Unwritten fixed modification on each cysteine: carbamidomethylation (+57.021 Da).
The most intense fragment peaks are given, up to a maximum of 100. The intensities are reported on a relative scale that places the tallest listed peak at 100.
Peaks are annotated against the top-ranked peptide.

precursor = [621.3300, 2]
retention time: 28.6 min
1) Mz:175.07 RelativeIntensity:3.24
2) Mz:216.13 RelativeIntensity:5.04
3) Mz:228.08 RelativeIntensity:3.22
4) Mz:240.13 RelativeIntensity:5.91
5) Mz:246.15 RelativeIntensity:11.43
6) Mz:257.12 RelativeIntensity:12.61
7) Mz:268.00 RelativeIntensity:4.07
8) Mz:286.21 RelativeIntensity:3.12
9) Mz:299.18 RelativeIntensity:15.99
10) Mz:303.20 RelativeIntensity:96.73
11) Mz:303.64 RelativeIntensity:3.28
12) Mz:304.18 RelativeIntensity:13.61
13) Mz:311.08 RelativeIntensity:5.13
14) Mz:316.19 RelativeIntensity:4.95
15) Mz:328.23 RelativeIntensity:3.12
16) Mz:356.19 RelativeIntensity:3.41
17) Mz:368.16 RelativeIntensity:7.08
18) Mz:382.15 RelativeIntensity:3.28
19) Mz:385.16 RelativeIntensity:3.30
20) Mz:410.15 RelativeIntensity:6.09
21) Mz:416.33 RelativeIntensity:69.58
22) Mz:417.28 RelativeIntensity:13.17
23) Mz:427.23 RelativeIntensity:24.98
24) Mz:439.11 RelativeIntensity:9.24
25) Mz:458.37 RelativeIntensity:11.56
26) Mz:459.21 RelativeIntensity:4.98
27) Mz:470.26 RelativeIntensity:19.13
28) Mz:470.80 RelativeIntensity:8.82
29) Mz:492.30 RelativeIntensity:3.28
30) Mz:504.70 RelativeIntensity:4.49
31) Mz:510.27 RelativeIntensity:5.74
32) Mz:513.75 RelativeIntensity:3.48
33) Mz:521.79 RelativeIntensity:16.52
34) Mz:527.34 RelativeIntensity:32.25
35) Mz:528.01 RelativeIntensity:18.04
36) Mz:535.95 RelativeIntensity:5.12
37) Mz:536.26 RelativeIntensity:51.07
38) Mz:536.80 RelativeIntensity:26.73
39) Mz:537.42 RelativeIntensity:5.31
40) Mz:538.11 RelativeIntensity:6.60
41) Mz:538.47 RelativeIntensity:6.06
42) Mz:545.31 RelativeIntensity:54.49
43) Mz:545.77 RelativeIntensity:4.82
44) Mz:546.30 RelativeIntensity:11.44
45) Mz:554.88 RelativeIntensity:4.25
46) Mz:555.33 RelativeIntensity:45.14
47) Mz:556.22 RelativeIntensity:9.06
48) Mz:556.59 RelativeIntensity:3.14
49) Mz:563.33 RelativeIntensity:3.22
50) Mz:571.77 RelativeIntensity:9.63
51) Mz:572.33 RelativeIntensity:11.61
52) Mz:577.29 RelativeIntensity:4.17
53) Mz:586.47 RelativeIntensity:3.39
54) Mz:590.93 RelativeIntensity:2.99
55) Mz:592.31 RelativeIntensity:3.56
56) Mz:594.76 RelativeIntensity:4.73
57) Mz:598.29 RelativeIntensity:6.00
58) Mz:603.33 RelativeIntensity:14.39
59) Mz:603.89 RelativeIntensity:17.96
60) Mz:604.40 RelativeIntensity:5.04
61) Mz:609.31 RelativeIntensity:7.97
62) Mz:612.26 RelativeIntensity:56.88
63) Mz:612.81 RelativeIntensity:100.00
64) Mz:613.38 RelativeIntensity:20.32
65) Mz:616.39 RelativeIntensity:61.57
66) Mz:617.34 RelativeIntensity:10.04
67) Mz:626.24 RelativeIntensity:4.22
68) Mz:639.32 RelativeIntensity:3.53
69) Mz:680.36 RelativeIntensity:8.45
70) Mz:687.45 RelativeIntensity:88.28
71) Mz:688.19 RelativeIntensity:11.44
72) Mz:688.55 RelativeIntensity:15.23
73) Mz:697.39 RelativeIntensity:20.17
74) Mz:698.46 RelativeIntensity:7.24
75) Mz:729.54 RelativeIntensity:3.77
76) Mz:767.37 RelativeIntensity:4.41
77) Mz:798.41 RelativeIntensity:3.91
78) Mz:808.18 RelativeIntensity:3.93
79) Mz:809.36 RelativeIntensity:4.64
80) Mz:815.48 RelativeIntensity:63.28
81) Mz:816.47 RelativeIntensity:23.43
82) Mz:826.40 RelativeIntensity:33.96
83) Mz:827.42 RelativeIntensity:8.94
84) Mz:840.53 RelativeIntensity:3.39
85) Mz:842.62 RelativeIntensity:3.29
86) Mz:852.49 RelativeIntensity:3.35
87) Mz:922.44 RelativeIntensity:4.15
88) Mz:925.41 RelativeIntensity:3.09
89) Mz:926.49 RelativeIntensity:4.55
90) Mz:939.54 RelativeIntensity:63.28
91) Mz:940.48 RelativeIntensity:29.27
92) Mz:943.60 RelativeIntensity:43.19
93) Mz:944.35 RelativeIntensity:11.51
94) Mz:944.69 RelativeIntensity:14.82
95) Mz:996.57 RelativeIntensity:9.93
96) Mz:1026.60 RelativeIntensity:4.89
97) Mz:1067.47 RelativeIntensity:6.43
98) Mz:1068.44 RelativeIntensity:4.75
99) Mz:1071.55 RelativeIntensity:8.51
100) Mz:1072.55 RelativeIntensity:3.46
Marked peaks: y1 = 175.07, y2 = 246.15, y3 = 303.20, y4 = 416.33, y5 = 545.31, y6 = 616.39, y7 = 687.45, y8 = 815.48, y9 = 943.60, y10 = 1071.55, y10^2 = 536.26, y11^2 = 571.77, b3 = 299.18, b4 = 427.23, b5 = 555.33, b7 = 697.39, b8 = 826.40, b9 = 939.54, b10 = 996.57, y3-17 = 286.21, y9-17 = 926.49, b4-17 = 410.15, b6-17 = 609.31, b7-17 = 680.36, b8-17 = 809.36, b9-17 = 922.44, parent-18^2 = 612.26, y4 13C = 417.28, b5 13C = 556.22, y6 13C = 617.34, b7 13C = 698.46, y8 13C = 816.47, b8 13C = 827.42, b9 13C = 940.48, y10 13C = 1072.55
Top hit: VAQQQAAEIGAR
Probability: 0.99
Not ruled out: -
Calculated mass: 1240.6524 Da
Intensity explained: 62%
Cleavages seen: 11 of 11
Source protein: Small ribosomal subunit protein mS23 (AB1Y20_010749, A0AB34ISQ5)
Residues the ladder does not order: none

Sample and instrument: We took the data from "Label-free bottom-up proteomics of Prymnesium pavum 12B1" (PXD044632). The sample was taken from Prymnesium parvum. Sample conditions: strain: 12B1; material: lyophilized cell pellet; extract: tryptic peptides (urea/SDS lysate). The protease used was trypsin. The instrument in this experiment was Orbitrap Fusion; ions were fragmented by CID. Fragment m/z values are accurate only to about 0.5.